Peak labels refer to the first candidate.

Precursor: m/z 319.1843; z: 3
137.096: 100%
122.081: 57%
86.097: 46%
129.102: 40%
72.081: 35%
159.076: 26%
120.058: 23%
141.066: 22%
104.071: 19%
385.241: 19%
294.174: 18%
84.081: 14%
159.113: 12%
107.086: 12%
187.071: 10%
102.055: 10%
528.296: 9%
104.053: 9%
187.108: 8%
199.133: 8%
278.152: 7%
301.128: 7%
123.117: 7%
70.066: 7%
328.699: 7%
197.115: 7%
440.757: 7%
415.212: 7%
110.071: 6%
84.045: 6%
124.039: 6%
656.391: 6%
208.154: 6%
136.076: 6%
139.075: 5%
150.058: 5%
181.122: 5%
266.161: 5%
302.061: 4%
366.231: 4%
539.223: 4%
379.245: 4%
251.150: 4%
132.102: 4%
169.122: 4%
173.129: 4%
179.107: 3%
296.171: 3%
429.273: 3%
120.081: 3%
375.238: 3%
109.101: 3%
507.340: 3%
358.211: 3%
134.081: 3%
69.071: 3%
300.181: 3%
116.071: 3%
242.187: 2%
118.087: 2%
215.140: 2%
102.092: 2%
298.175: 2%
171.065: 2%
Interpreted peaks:
- y1, 150.058
- y2, 278.152
- y3, 415.212
- y4, 528.296
- y5, 656.391
- y5^2, 328.699
- y6^2, 385.241
- b2, 187.071
- y7-18^2, 440.757
- a2, 159.076
- internal KIH, 379.245
- internal KIHK, 507.340
- imm(E-18), 84.045
- imm(K-17), 84.081
- imm(L/I), 86.097
- imm(E), 102.055
- imm(M), 104.053
- imm(H), 110.071
Call: GEIKIHKM, high
Monoisotopic mass: 954.5321 Da
Error: -1.0 ppm
Share of listed intensity explained: 29%
Bonds covered: 6 of 7
Protein match: LIM domain and actin-binding protein 1 (LIMA1, Q9UHB6)
Position in protein: 296-303
Species: Homo sapiens
Measured neutral mass: 954.531 Da
Order taken from the database: G1-E2

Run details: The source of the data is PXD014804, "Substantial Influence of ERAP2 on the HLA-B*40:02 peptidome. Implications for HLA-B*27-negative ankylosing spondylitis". The sample derives from Homo sapiens. Sample conditions: strain: HMy2.C1R transfected with HLA-B*40:02; material: B lymphoblastoid cells; extract: HLA class I-bound peptides (W6/32 immunoaffinity, acid elution). Digestion: none; peptides measured without protease treatment. Acquisition: HCD on Q Exactive.